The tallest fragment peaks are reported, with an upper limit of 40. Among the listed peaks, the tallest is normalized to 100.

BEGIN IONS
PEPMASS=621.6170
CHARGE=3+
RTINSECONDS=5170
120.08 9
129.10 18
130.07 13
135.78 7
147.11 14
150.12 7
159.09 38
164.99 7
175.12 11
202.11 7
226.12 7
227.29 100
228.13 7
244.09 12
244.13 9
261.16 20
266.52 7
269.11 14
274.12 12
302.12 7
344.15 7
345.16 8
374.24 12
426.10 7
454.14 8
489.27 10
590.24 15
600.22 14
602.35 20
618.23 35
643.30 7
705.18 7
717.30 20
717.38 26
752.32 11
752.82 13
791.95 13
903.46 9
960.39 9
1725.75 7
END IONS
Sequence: MHDSFVQDWDLDINK
Probability correct: 99%
Next best: n/a
Calculated monoisotopic mass: 1861.8305 Da | Intensity explained: 58% | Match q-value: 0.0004 | Protein: Bifunctional TH2 protein, mitochondrial (TH2, F4KFT7) | Protein positions: 147-161 | Taxon: Arabidopsis thaliana | Measured neutral mass: 1861.829 Da
Peaks accounted for: 147.11 y(1), 261.16 y(2), 374.24 y(3), 489.27 y(4), 602.35 y(5), 717.38 y(6), 903.46 y(7), 269.11 b(2), 618.23 b(5), 717.30 b(6), 960.39 b(8), 129.10 y(1)-H2O, 244.13 y(2)-NH3, 600.22 b(5)-H2O, 590.24 a(5), 228.13 int. VQ, 244.09 int. QD, 274.12 int. DW-CO, 302.12 int. DW, 344.15 int. DLD, 120.08 imm. F, 159.09 imm. W

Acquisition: The material is from Arabidopsis thaliana. Sample details: strain: Col-0; material: seedlings, 7-day-old; extract: streptavidin pull-down of biotinylated proteins, on-bead trypsin digest. Cleaved with trypsin. Instrument: Orbitrap Exploris 480; fragmentation: HCD.